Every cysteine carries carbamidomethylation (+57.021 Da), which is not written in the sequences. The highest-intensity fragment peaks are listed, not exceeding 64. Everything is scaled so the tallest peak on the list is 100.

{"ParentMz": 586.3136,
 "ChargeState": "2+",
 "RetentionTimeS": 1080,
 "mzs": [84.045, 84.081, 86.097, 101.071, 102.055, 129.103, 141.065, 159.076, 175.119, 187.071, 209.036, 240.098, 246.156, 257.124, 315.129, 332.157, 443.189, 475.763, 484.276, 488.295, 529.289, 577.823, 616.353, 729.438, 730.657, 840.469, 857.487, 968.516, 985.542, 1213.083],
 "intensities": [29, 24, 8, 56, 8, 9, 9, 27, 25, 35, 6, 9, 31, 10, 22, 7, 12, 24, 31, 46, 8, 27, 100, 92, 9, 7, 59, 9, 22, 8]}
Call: GEQQIQK(gg)AR (99%)
Mods: a diglycine remnant of ubiquitin on K7 | Chemical formula: C47H82N18O17 | Calculated monoisotopic mass: 1170.6105 Da | Precursor mass error: +1.8 ppm | Explained intensity: 78%
Annotated peaks: 84.045 imm(E-H2O), 86.097 imm(L/I), 101.071 imm(Q), 102.055 imm(E), 159.076 a2, 175.119 y1, 187.071 b2, 246.156 y2, 257.124 int QQ, 315.129 b3, 443.189 b4, 488.295 y3, 616.353 y4, 729.438 y5, 840.469 y6-NH3, 857.487 y6, 968.516 y7-NH3, 985.542 y7

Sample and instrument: Origin (species): Mus musculus. Sample details: material: macrophages; treatment: lipopolysaccharide; extract: K-ε-GG ubiquitin remnant peptide enrichment. Proteins were cut into peptides with trypsin. Mass spectrometer Q Exactive, fragmentation HCD.